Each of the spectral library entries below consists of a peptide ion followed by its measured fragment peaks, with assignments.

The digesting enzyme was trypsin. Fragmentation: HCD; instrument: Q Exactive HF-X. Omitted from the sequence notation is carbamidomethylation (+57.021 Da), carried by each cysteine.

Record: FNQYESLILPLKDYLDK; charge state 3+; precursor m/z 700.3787
101.073	15	imm Q
104.054	31	?
110.073	22	?
120.083	100	imm F
129.104	34	y1-H2O
130.088	8	y1-NH3
136.077	27	imm Y
147.115	27	y1
159.094	25	?
173.131	19	?
175.121	7	?
183.152	83	?
185.167	11	?
197.131	9	?
199.183	9	?
201.126	19	?
203.124	6	?
211.147	48	?
213.162	7	?
215.142	22	?
217.102	9	?
225.127	6	?
226.122	8	?
227.178	14	?
231.119	8	?
234.127	6	a2
243.111	6	?
243.138	7	?
245.095	11	b2-NH3
249.163	8	?
261.160	20	?
262.119	20	b2
263.146	37	?
267.152	11	?
272.166	7	?
286.158	6	?
300.944	19	?
314.211	6	SLI internal
332.164	15	?
335.145	11	?
352.169	18	?
358.217	6	?
390.185	7	b3
399.182	6	?
407.703	12	?
408.226	10	?
415.240	10	?
417.218	6	?
445.222	15	?
454.228	17	?
463.234	12	?
464.244	9	?
486.308	6	?
491.199	7	?
496.284	12	y8^2
501.765	6	?
510.773	23	?
512.265	16	?
519.777	10	?
538.294	7	y4
552.824	8	y9^2
569.304	7	?
608.346	6	?
678.353	8	?
678.678	8	?
709.429	14	y12^2
734.415	6	?
735.342	10	?
754.416	13	?
773.948	12	y13^2
784.897	6	?
792.861	25	?
814.386	6	?
842.397	6	?
845.452	6	?
853.424	8	?
855.483	17	y14^2
870.901	11	?
871.403	14	?
885.464	8	?
907.447	6	?
911.004	13	y15-NH3^2
919.503	8	b15^2
925.463	6	?
927.474	7	?
940.493	6	?
944.445	23	?
973.527	6	?
976.528	6	y16^2
991.555	45	y8
1000.505	8	?
1015.520	7	?
1020.532	7	?
1038.545	20	?
1055.564	12	?
1104.650	15	y9
1106.563	13	?
1137.612	23	?
1169.618	6	?
1200.569	7	?
ID confidence: high, 90%

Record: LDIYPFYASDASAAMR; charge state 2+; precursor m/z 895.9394
120.083	7	imm F
129.104	5	?
136.077	15	imm Y
142.951	5	?
147.115	5	?
169.136	3	?
171.115	2	?
175.121	8	y1
183.152	3	?
185.167	23	?
187.146	7	?
197.131	4	?
201.126	6	a2
204.138	3	?
211.147	5	?
213.162	37	?
214.121	2	?
215.142	6	?
217.137	14	PF-CO internal
228.138	2	?
229.121	19	b2
230.117	9	ASA internal
232.143	6	?
242.154	2	?
243.136	4	?
245.132	19	PF internal
249.162	7	IY-CO internal
260.201	4	?
261.128	2	YP internal
271.144	2	?
277.157	3	IY internal
283.148	2	?
290.150	5	?
296.201	3	?
300.935	5	?
312.232	2	?
314.212	7	a3
326.180	5	?
327.207	3	?
329.187	5	?
342.207	48	b3
347.164	3	?
360.202	4	?
372.181	3	?
377.202	2	y3
388.224	4	?
392.187	7	DIY internal
402.187	3	?
408.197	11	YPF internal
419.197	3	?
431.242	7	?
460.252	3	?
473.251	3	?
477.278	10	a4
479.236	4	PFYA internal
502.279	8	?
505.274	3	b4
515.271	3	?
518.262	3	?
535.271	4	y5
539.273	4	?
566.265	6	PFYAS internal
567.269	8	?
602.329	2	b5
606.311	14	y6
621.316	2	?
638.343	3	?
643.803	25	y12^2
665.346	12	?
721.338	7	y7
722.375	5	?
725.335	13	y13^2
808.369	20	y8
812.416	10	?
836.472	2	?
838.940	4	?
878.477	5	?
879.410	30	y9
913.463	18	?
965.500	3	b8-H2O
1016.043	4	?
1042.476	26	y10
1072.573	3	?
1076.529	16	?
1122.125	3	?
1177.577	19	?
1179.624	2	?
1189.541	13	y11
1235.686	3	?
1250.658	3	?
1286.599	100	y12
1288.580	5	?
1298.749	3	?
1299.728	2	?
1308.622	6	?
1365.648	5	?
1422.666	7	?
1449.669	8	y13
1479.690	21	?
1578.766	6	?
ID confidence: very high, 99%

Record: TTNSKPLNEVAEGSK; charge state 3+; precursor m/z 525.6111
101.073	5	?
110.073	6	?
120.083	7	?
127.088	5	?
129.104	40	y1-H2O
130.088	28	y1-NH3
142.088	6	?
143.084	7	?
147.115	13	y1
157.099	8	?
169.099	6	?
169.136	19	?
171.079	10	?
171.115	6	?
173.131	18	?
175.109	19	a2
177.105	5	?
182.047	9	?
187.110	100	?
187.146	8	?
188.105	20	?
197.131	9	?
198.090	14	?
199.074	6	?
199.110	8	?
201.126	10	?
203.106	12	b2
212.106	6	?
215.106	36	?
216.101	27	?
216.138	5	y2-H2O
227.106	5	?
233.135	12	?
235.095	8	?
235.122	20	?
240.101	15	?
262.143	10	?
263.073	6	?
284.165	5	?
291.170	8	y3
297.161	8	?
298.179	6	?
311.176	9	?
312.158	6	?
316.154	9	?
329.185	5	?
339.171	15	?
341.222	5	?
345.159	8	?
345.226	6	?
357.181	5	?
357.224	55	?
378.101	5	?
386.220	6	?
420.216	5	y4
420.555	5	?
426.205	18	?
460.251	7	?
462.257	17	?
464.203	13	?
483.738	17	?
486.261	6	?
487.342	8	?
488.729	7	?
491.253	15	y5
493.740	7	?
497.277	5	?
503.584	7	?
516.260	9	?
517.314	8	?
519.603	6	precursor-H2O^3
522.281	6	y10^2
523.259	11	?
532.266	90	?
563.275	8	?
574.303	12	?
586.322	5	y11^2
590.327	9	y6
591.303	5	?
616.392	6	?
630.328	27	?
634.313	10	b12-NH3^2
673.368	5	?
680.852	26	?
686.865	13	y13^2
689.318	6	?
713.441	43	?
714.379	14	?
716.364	5	?
717.359	6	?
719.363	6	y7
721.346	55	?
746.335	6	?
788.397	15	?
812.514	6	?
829.409	25	?
834.431	26	?
850.379	12	?
1043.550	24	y10
1063.524	15	?
ID confidence: very high, 99%